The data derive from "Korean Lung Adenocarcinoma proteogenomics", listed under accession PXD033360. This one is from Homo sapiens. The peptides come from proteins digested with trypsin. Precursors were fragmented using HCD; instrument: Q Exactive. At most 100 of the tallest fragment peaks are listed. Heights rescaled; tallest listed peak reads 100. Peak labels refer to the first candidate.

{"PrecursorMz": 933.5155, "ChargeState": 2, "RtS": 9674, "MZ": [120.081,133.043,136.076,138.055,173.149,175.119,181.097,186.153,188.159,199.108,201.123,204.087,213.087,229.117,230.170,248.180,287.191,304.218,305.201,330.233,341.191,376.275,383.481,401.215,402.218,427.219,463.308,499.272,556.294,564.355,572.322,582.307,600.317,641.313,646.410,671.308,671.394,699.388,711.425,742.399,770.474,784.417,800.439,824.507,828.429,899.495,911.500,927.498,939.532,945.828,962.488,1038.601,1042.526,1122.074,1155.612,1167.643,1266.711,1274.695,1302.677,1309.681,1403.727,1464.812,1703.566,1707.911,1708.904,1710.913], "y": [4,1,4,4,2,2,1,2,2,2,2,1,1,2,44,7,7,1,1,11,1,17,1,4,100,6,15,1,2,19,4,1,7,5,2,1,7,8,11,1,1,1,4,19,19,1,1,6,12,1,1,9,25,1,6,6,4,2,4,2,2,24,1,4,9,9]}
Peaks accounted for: 376.275 is y1, 463.308 is y2, 564.355 is y3, 711.425 is y4, 824.507 is y5, 939.532 is y6, 1038.601 is y7, 1167.643 is y8, 1266.711 is y9, 1464.812 is y11, 287.191 is b1, 402.218 is b2, 499.272 is b3, 600.317 is b4, 699.388 is b5, 828.429 is b6, 927.498 is b7, 1042.526 is b8, 1155.612 is b9, 1302.677 is b10, 1403.727 is b11, 582.307 is b4-H2O, 572.322 is a4, 671.394 is a5, 800.439 is a6, 181.097 is int. PT-H2O, 199.108 is int. PT, 201.123 is int. TV, 213.087 is int. N[+0.9840]P, 229.117 is int. VE, 427.219 is int. PTVE, 641.313 is int. PTVEVD, 120.081 is Imm-F, 230.170 is tag ion
First choice: [+229.1629]-GN[+0.9840]PTVEVDLFTSK[+229.1629], firm
Modifications: a TMT 6/10/11-plex tag on the N-terminus, deamidation on N2 and a TMT 6/10/11-plex tag on K13
Elemental formula: C78[13C]8H138N16[15N]2O27
Bonds covered: 12 of 12
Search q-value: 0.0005
From protein: Alpha-enolase (ENO1, P06733)
Measured neutral mass: 1865.016 Da
Residues whose order the peaks leave open: none